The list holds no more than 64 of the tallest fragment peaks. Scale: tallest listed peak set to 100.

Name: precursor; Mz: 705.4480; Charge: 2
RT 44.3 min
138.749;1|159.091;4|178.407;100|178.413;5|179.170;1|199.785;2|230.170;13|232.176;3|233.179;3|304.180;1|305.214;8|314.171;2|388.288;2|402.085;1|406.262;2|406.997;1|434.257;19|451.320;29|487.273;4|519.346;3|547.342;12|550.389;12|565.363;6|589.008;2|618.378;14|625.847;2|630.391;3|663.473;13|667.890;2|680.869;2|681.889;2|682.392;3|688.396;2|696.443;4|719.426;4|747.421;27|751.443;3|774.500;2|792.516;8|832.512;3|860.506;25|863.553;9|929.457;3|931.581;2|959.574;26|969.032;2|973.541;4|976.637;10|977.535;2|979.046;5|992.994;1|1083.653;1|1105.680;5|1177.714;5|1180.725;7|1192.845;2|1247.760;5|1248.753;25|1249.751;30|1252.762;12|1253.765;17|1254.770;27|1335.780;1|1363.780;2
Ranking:
1) (tmtpro)-ELAELVK(tmtpro) - confident
Mods: a TMTpro tag on the N-terminus and a TMTpro tag on K7; Chemical formula: C52[13C]14H114N10[15N]4O18; Mass error: +2.0 ppm; Order not fixed by the main ion series: none
Peak identities: cleaved tag 305.214 | internal LAE 314.171 | a1 406.262 | b1 434.257 | y1 451.320 | a2 519.346 | b2 547.342 | y2 550.389 | b3 618.378 | y3 663.473 | prec-H2O++ 696.443 | a4 719.426 | b4 747.421 | y4-H2O 774.500 | y4 792.516 | a5 832.512 | b5 860.506 | y5 863.553 | a6 931.581 | b6 959.574 | y6 976.637

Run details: organism=Homo sapiens. Cells lysed in 8 M urea/EPPS, reduced (TCEP), alkylated (iodoacetamide), methanol-chloroform precipitated, trypsin digested, TMT labelled and fractionated; analysed on Orbitrap Fusion Lumos. The proteins were cleaved with trypsin. Run on Orbitrap Fusion Lumos, fragmented with HCD.